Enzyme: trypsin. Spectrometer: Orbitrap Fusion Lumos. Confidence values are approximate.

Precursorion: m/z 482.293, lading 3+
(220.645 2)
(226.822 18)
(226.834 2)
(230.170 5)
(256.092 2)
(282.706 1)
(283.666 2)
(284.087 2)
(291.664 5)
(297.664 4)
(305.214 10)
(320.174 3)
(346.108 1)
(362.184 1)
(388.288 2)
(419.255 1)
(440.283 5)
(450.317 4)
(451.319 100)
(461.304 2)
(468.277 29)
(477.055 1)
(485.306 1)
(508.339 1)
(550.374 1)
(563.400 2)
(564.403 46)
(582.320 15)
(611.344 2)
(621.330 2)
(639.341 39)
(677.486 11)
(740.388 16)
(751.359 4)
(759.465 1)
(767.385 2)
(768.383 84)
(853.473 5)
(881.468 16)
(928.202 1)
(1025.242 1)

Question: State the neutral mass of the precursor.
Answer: The m/z less the proton mass (1.00728), all multiplied by 3, is 1443.857 Da.

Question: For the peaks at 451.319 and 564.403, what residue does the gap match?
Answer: Spacing 113.084 -> leucine or isoleucine (L/I), residue mass 113.084.

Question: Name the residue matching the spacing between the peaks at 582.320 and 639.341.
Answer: Subtraction gives 57.021, which matches the residue mass of glycine (G) (57.021).

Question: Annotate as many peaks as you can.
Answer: 282.706 y2^2; 305.214 tag ion; 440.283 a1; 451.319 y1; 468.277 b1; 564.403 y2; 582.320 b2; 611.344 a3; 621.330 b3-H2O; 639.341 b3; 677.486 y3; 740.388 a4; 751.359 b4-NH3; 768.383 b4; 853.473 a5; 881.468 b5

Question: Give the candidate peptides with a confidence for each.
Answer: (tmtpro)-YNGELIK(tmtpro) - 99%

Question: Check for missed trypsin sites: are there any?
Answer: Zero.

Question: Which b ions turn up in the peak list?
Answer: b1, b2, b3, b4 and b5.

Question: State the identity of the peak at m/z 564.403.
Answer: The peak at m/z 564.403 is the ion y2, which here means the last 2 residues (IK), charge 1+.